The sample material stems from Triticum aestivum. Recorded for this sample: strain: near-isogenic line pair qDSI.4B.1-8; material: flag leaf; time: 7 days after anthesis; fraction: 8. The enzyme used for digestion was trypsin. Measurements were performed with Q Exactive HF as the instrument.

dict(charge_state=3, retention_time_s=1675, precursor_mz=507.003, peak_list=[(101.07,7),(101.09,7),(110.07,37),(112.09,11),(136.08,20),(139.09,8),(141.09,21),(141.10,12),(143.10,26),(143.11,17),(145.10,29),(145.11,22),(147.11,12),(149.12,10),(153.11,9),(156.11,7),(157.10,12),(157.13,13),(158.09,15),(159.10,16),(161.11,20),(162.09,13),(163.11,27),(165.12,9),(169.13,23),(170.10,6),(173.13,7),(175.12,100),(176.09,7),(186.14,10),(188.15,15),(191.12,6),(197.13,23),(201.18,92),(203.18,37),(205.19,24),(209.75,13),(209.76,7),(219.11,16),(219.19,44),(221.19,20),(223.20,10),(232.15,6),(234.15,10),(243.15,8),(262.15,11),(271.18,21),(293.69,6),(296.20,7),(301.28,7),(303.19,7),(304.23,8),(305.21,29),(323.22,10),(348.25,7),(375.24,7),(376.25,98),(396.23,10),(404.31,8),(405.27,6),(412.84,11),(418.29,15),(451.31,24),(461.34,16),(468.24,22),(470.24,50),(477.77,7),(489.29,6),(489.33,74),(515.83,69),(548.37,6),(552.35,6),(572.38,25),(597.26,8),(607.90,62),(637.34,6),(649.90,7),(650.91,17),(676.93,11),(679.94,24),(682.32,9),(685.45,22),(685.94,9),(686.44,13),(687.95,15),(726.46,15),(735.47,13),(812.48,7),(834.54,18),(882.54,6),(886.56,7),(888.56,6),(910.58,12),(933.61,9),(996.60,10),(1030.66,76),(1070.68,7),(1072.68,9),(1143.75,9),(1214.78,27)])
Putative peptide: [iTRAQ8plex]-ALPVVQK[iTRAQ8plex]R
Match probability: 0.99
Alternative assignments: n/a
PTMs: an iTRAQ 8-plex tag on the N-terminus and an iTRAQ 8-plex tag on K7
Chemical formula: C55[13C]14H123N19[15N]2O16
Monoisotopic mass: 1517.9867 Da
Share of listed intensity explained: 32%
Bond coverage: 6 of 7
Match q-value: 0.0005
Fragment ions: {"imm Q": 101.07, "imm R-NH3": 112.09, "y1-NH3": 158.09, "y1": 175.12, "PVV internal": 296.20, "tag ion": 305.21, "a1": 348.25, "b1": 376.25, "a2": 461.34, "b2": 489.33, "y6^2+": 515.83, "y7^2+": 572.38, "b4": 685.45, "y3": 735.47, "y4": 834.54, "y5": 933.61, "y6": 1030.66, "y7": 1143.75}